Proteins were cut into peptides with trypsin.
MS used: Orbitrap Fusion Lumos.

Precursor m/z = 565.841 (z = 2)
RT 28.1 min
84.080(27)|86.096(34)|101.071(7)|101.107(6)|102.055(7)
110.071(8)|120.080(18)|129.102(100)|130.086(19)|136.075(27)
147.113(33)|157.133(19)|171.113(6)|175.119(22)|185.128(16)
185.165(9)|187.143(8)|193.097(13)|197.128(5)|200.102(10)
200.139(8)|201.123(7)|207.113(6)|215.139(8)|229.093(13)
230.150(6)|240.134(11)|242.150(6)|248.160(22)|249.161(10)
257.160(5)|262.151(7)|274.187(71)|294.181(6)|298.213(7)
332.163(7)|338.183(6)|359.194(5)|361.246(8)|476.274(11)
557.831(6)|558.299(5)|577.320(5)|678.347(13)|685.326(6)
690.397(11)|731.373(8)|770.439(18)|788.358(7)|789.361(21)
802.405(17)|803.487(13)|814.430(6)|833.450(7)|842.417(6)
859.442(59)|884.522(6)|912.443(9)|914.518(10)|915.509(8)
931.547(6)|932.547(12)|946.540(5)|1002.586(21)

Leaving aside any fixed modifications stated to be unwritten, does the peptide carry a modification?
No modifications to list.

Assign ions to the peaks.
* 84.080 = Imm-K-NH3
* 86.096 = Imm-L/I
* 101.071 = Imm-Q
* 101.107 = a1
* 129.102 = y1-H2O
* 130.086 = y1-NH3
* 147.113 = y1
* 200.139 = b2
* 230.150 = y2-H2O
* 248.160 = y2
* 361.246 = y3
* 476.274 = y4
* 577.320 = y5
* 690.397 = y6
* 770.439 = b7
* 803.487 = y7
* 914.518 = y8-NH3
* 931.547 = y8
* 1002.586 = y9

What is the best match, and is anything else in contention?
{"KAQLLTDITK": "very strong"}
Likely also present: AILAFQKPDK [z=2] - b2 185.128, b3 298.213, y3 359.194, y7 833.450, y8 946.540